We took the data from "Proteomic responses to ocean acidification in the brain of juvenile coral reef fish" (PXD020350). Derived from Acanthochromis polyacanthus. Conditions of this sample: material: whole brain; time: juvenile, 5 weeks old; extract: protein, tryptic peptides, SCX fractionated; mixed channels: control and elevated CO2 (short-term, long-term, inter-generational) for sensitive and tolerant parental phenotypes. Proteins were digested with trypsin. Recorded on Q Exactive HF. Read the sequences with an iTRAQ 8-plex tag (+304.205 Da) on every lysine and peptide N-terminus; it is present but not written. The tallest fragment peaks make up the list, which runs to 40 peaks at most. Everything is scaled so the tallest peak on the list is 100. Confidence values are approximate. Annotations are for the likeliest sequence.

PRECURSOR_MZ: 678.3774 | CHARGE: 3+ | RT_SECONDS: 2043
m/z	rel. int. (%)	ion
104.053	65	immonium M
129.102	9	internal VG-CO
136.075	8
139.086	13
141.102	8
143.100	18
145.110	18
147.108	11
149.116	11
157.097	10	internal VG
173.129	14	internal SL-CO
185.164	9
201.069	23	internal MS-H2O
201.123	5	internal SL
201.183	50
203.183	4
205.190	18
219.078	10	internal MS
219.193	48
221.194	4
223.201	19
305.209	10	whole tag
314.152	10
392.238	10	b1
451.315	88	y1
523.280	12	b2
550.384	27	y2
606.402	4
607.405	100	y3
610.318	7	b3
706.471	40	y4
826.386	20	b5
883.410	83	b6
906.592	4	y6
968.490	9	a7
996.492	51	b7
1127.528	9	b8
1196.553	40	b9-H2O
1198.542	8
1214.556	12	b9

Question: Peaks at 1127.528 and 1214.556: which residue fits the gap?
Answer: They sit 87.028 apart, and that matches serine (S) (residue mass 87.032).

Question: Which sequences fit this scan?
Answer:
#1 SMSTDGLMSLVGVK | very strong

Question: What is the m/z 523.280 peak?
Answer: The m/z 523.280 peak is b2, meaning the first 2 residues (SM), charge 1+.

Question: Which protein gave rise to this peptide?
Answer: Citrate synthase (A0A3Q1FPA7), residues 470 to 483 (other genes whose proteins hold it: 1).

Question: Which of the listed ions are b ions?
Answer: b1, b2, b3, b5, b6, b7, b8 and b9.

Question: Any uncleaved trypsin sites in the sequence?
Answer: None present.